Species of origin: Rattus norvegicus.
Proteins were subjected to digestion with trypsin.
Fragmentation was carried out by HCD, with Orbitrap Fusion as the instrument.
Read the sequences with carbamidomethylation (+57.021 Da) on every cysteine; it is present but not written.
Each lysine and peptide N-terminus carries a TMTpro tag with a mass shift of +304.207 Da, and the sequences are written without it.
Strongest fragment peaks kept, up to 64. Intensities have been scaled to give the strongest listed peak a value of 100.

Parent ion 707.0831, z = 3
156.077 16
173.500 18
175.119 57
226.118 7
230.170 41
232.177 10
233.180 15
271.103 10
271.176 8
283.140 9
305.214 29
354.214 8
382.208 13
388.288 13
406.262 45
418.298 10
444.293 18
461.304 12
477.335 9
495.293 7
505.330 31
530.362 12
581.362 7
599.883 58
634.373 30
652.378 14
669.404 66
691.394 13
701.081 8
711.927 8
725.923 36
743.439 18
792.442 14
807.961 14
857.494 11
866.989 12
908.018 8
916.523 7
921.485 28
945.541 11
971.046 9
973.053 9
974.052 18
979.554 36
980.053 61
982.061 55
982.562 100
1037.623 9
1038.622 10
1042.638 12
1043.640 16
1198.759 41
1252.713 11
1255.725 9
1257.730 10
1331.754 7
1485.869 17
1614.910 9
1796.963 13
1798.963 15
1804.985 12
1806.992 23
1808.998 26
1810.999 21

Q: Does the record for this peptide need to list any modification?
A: No, there is none to report.

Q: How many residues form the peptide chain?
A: The peptide has 14 residues.

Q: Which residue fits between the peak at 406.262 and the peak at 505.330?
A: The distance between the peaks is 99.068, which fits the residue mass of valine (V), 99.068.

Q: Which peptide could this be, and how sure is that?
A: TVEGTEPKPQGVIR [99%]

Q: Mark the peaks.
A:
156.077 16 unassigned
173.500 18 unassigned
175.119 57 y(1)
226.118 7 int(PQ)
230.170 41 unassigned
232.177 10 unassigned
233.180 15 unassigned
271.103 10 unassigned
271.176 8 y(2)-NH3
283.140 9 int(PQG)
305.214 29 whole tag
354.214 8 unassigned
382.208 13 int(PQGV)
388.288 13 unassigned
406.262 45 b(1)
418.298 10 unassigned
444.293 18 y(4)
461.304 12 unassigned
477.335 9 a(2)
495.293 7 int(PQGVI)
505.330 31 b(2)
530.362 12 int(PK)
581.362 7 unassigned
599.883 58 y(8)++
634.373 30 b(3)
652.378 14 y(6)-NH3
669.404 66 y(6)
691.394 13 b(4)
701.081 8 p-H2O+++
711.927 8 unassigned
725.923 36 b(8)++
743.439 18 y(11)++
792.442 14 b(5)
807.961 14 y(12)++
857.494 11 y(13)++
866.989 12 b(11)++
908.018 8 b(12)-NH3++
916.523 7 b(12)++
921.485 28 b(6)
945.541 11 unassigned
971.046 9 unassigned
973.053 9 unassigned
974.052 18 unassigned
979.554 36 unassigned
980.053 61 unassigned
982.061 55 unassigned
982.562 100 unassigned
1037.623 9 unassigned
1038.622 10 unassigned
1042.638 12 unassigned
1043.640 16 unassigned
1198.759 41 y(8)
1252.713 11 unassigned
1255.725 9 unassigned
1257.730 10 unassigned
1331.754 7 unassigned
1485.869 17 y(11)
1614.910 9 y(12)
1796.963 13 unassigned
1798.963 15 unassigned
1804.985 12 unassigned
1806.992 23 unassigned
1808.998 26 unassigned
1810.999 21 unassigned